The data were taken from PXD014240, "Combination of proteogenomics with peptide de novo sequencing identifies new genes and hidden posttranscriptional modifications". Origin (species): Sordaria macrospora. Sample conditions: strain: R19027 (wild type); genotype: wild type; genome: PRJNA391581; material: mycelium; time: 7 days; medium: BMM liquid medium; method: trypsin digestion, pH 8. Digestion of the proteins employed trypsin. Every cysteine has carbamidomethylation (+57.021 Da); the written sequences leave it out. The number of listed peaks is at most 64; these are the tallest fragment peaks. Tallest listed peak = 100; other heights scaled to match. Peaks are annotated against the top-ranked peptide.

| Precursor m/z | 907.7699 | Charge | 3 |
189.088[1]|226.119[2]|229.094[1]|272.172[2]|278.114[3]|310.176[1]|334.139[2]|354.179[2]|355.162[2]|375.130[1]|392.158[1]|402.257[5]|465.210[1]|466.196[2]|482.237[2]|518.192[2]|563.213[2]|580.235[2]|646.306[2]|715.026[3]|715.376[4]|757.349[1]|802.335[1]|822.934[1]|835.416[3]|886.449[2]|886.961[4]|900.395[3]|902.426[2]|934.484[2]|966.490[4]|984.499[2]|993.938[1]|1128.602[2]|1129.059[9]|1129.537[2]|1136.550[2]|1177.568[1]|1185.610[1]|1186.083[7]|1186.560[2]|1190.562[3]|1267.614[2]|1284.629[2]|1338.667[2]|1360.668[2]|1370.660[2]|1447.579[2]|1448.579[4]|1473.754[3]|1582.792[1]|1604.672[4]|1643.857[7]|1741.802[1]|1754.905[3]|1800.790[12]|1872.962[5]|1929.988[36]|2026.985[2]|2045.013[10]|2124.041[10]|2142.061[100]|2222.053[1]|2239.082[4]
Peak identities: 402.257: y3 | 715.376: y6 | 1190.562: y10 | 1360.668: y12 | 1473.754: y13 | 1643.857: y15 | 886.449: y16++ | 1872.962: y17 | 1929.988: y18 | 2045.013: y19 | 2142.061: y20 | 189.088: b2 | 466.196: b4 | 580.235: b5 | 1754.905: y16-NH3 | 2026.985: y19-H2O | 2124.041: y20-H2O | 2239.082: y21-NH3 | 334.139: b3-H2O | 563.213: b5-NH3 | 229.094: int NN | 278.114: int YN | 392.158: int YNN
Proposed sequence: STYNNPDGTQGLLAVSQMEPTDARR, 99%
PTMs: none | Elemental formula: C112H181N35O42S | Error: +2.0 ppm | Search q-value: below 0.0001 | Protein: Aminopeptidase (SMACR_00380, A0A8S8ZP02) | Location: 225-249 | Organism: Sordaria macrospora | Measured neutral mass: 2720.288 Da